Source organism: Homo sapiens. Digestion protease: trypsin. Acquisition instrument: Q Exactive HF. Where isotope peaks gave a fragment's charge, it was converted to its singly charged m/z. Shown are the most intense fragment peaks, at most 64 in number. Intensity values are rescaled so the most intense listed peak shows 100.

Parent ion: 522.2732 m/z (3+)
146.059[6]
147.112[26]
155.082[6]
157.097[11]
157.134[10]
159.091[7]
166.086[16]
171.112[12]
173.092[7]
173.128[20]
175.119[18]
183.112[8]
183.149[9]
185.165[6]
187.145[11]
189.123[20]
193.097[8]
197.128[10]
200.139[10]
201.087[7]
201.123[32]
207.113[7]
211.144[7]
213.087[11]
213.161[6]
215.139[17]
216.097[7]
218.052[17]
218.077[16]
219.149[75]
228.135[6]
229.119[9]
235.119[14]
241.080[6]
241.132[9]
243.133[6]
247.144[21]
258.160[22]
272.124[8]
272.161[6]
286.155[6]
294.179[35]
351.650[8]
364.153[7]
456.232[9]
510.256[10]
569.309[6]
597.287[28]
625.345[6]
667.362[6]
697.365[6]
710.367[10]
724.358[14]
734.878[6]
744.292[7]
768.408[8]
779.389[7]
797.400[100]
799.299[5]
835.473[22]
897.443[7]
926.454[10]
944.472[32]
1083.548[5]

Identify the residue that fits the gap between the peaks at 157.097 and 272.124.
Subtraction gives 115.027, which matches the residue mass of aspartate (D) (115.027).

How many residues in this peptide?
Residue count: 15.

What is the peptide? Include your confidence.
GVDLPSVEAQLGSHR (very strong, 99%)

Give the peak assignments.
mz,ion
797.400,b(8)
175.119,y(1)
157.097,b(2)
456.232,y(4)
272.124,b(3)
768.408,y(7)
779.389,b(8)-H2O
897.443,y(8)
569.309,y(5)
697.365,y(6)
1083.548,y(10)